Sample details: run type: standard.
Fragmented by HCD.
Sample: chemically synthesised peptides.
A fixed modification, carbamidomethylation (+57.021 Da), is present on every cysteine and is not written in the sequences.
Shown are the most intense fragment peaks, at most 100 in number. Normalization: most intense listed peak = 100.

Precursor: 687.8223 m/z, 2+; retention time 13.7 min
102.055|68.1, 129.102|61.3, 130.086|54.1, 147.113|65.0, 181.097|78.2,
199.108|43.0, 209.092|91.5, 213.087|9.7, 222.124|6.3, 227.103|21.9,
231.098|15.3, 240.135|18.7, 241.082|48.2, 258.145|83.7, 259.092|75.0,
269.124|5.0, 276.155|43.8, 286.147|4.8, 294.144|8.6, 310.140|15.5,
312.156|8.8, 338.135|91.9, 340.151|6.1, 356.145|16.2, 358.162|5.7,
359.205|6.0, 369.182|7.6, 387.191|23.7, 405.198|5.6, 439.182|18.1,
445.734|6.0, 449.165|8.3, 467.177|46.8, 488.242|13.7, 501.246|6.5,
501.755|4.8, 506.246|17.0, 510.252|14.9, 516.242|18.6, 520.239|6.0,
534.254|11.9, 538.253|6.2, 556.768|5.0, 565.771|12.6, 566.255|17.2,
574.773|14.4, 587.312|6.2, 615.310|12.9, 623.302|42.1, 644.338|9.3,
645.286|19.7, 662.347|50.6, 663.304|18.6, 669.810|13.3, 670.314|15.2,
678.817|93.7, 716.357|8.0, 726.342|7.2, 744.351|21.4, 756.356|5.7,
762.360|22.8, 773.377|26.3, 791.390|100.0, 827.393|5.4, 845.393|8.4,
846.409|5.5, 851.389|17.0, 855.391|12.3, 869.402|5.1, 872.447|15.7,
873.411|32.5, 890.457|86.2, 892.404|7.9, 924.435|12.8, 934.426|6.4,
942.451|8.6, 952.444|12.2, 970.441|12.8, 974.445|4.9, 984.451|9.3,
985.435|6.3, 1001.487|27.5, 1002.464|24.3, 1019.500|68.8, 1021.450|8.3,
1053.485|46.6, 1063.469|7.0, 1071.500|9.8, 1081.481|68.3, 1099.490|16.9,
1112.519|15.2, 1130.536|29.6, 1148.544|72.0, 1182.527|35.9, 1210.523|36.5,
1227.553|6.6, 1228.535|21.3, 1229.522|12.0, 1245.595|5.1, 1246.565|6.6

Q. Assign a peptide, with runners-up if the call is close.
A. EPEEVERTEEK
Probability correct: 99%
Other contenders: none close

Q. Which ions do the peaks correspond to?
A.
  791.390 y6
  678.817 p-H2O++
  338.135 b3-H2O
  209.092 b2-H2O
  890.457 y7
  258.145 y2-H2O
  259.092 int(EE)
  1148.544 y9
  1019.500 y8
  1081.481 b9-H2O
  102.055 a1
  147.113 y1
  129.102 y1-H2O
  130.086 y1-NH3
  662.347 y5
  241.082 int(EE-H2O)
  467.177 b4-H2O
  276.155 y2
  199.108 a2
  623.302 y10++
  1210.523 b10-H2O
  1130.536 y9-H2O
  1001.487 y8-H2O
  773.377 y6-H2O
  1002.464 y8-NH3
  387.191 y3-H2O
  227.103 b2
  1228.535 b10
  516.242 int(ERTE)
  851.389 b7-H2O
  506.246 y4
  1099.490 b9
  356.145 b3
  872.447 y7-H2O
  231.098 int(TE)
  510.252 y8++
  574.773 y9++
  970.441 b8
  565.771 y9-H2O++
  952.444 b8-H2O
  1071.500 a9
  213.087 int(TE-H2O)
  644.338 y5-H2O
  942.451 a8
  501.246 y8-H2O++
  340.151 int(EEV-H2O)
  445.734 y7++
  358.162 int(EEV)
  405.198 y3
  1245.595 y10
  869.402 b7

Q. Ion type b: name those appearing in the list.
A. b2, b3, b7, b8, b9 and b10.

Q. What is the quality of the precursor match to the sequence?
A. The calculated value is m/z 687.8228, and the resulting error is -0.7 ppm.